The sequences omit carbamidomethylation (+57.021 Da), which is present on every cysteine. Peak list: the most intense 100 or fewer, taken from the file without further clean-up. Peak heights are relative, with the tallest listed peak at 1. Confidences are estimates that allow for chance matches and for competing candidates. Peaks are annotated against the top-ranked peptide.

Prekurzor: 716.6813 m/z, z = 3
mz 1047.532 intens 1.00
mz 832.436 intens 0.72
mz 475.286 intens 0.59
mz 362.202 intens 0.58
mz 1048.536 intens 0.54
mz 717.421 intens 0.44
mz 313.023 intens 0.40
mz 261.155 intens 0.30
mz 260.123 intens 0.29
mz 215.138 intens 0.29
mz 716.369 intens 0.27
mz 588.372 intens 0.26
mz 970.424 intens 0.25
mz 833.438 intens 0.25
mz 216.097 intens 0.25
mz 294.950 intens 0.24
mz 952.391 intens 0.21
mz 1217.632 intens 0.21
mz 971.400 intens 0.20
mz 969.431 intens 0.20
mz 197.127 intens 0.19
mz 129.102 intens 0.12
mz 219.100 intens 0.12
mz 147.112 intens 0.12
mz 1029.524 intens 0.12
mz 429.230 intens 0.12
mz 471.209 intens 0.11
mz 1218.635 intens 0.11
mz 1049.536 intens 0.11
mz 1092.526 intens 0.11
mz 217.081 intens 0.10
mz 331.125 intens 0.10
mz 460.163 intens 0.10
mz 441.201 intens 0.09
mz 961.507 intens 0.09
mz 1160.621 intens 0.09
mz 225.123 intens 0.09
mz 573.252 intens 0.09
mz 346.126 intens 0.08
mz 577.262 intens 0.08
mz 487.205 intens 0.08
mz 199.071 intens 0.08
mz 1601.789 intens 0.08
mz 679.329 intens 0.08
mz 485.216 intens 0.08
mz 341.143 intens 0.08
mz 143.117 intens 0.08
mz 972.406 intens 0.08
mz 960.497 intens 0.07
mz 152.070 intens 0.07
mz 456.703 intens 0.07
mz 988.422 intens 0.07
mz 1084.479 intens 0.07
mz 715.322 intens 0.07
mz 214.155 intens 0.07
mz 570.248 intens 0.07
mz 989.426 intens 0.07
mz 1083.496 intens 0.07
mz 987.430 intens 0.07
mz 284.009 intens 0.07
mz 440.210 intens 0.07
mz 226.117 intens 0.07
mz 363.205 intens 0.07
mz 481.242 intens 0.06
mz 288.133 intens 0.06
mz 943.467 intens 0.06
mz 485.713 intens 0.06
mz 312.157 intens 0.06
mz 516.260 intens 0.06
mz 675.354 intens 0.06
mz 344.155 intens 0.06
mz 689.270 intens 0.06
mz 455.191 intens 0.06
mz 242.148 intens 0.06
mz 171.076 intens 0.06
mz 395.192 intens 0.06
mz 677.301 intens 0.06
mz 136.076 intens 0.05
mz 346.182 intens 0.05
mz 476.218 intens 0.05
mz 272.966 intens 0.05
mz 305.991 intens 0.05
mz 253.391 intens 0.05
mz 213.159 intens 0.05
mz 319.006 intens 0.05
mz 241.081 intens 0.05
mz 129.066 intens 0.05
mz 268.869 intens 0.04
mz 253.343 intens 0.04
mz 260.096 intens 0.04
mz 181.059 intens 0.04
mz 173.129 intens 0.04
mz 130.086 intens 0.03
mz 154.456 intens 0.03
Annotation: [(1047.532, "y9"), (832.436, "y7"), (475.286, "y4"), (362.202, "y3"), (1048.536, "y9 iso1"), (261.155, "y2"), (215.138, "int LT"), (588.372, "y5"), (833.438, "y7 iso1"), (216.097, "int SQ"), (1217.632, "y11"), (971.400, "b9-NH3"), (197.127, "int LT-H2O"), (129.102, "y1-H2O"), (147.112, "y1"), (1029.524, "y9-H2O"), (1218.635, "y11 iso1"), (1049.536, "y9 iso2"), (217.081, "int SE"), (331.125, "int SQD"), (460.163, "int SQDE"), (441.201, "b4-NH3"), (1160.621, "y10"), (225.123, "b2-NH3"), (346.126, "int SEE"), (199.071, "int SE-H2O"), (972.406, "b9-NH3 iso1"), (960.497, "y8"), (988.422, "b9"), (1084.479, "b10-NH3"), (214.155, "a2"), (570.248, "b5-NH3"), (989.426, "b9 iso1"), (1083.496, "b10-H2O"), (440.210, "b4-H2O"), (363.205, "y3 iso1"), (943.467, "y8-NH3"), (312.157, "b3-NH3"), (242.148, "b2"), (130.086, "y1-NH3")]
Suggested sequence: QLSEEQN(deam)TGISQDEILTNK (60%) / QLSEEQ(deam)NTGISQDEILTNK (35%)
The fragments leave the site open.
Neutral mass: 2147.022 Da

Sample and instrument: Organism(s): Homo sapiens. Proteins were digested with trypsin. Fragmentation | HCD.